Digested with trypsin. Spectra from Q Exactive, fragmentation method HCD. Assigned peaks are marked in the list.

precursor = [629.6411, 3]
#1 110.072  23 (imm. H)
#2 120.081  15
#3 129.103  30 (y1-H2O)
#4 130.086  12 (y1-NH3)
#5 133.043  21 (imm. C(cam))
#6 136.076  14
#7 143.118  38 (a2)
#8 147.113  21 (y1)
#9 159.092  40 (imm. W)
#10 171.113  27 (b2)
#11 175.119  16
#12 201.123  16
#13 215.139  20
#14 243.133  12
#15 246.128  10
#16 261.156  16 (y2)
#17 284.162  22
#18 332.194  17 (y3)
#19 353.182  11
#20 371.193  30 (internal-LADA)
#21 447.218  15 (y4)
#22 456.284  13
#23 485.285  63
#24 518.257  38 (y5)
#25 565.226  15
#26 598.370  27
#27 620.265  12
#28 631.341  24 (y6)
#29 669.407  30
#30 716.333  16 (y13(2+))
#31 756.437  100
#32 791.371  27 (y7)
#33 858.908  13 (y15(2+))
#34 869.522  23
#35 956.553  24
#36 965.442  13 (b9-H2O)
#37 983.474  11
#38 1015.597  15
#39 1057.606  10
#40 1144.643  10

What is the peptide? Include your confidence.
VAWVSHDSTLC[Carbamidomethyl]LADANK
Estimated probability: 0.99
Probably co-isolated: LSTSLSALPAAAR/2 at m/z 629.36, with 175.119: y1, 201.123: b2, 485.285: y5, 598.370: y6, 669.407: y7, 756.437: y8, 869.522: y9, 956.553: y10, 1057.606: y11